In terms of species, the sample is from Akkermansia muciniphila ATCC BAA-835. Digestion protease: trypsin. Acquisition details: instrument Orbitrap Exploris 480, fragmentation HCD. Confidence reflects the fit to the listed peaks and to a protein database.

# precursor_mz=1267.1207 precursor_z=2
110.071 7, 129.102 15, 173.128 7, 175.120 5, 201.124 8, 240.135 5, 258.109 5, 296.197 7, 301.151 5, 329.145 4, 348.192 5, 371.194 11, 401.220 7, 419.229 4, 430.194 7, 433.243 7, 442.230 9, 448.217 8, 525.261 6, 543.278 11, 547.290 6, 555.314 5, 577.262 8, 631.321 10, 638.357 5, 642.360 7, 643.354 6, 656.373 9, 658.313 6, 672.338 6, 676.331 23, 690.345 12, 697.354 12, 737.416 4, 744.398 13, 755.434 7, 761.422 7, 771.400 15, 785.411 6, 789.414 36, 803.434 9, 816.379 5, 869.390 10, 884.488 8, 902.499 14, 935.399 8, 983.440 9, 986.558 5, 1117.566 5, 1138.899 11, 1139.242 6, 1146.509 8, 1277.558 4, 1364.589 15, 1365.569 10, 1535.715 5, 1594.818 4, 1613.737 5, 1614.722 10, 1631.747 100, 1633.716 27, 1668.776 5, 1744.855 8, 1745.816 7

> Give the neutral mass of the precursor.
In daltons, 2532.227, from (m/z − 1.00728) × 2.

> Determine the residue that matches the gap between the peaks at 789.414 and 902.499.
The spacing of 113.085 matches leucine or isoleucine (L/I), whose residue mass is 113.084.

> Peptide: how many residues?
The peptide is 23 residues long.

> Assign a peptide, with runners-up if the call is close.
{"VFTAQELIPGLSMYNGDTYSAQK": "99%"}

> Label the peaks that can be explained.
433.243 (y4); 697.354 (y6); 869.390 (y8); 983.440 (y9); 1146.509 (y10); 1277.558 (y11); 1364.589 (y12); 1631.747 (y15); 816.379 (y15 2+); 1744.855 (y16); 348.192 (b3); 419.229 (b4); 547.290 (b5); 676.331 (b6); 789.414 (b7); 902.499 (b8); 129.102 (y1-H2O); 1613.737 (y15-H2O); 1614.722 (y15-NH3); 401.220 (b4-H2O); 658.313 (b6-H2O); 771.400 (b7-H2O); 884.488 (b8-H2O); 761.422 (a7); 173.128 (internal-LS-CO); 201.124 (internal-LS); 258.109 (internal-QE); 301.151 (internal-TAQ); 329.145 (internal-AQE); 371.194 (internal-QEL); 430.194 (internal-TAQE); 442.230 (internal-AQEL); 448.217 (internal-FTAQ)

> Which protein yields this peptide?
Outer membrane protein assembly factor BamA (Amuc_1053, B2UQZ4), residues 323 to 345.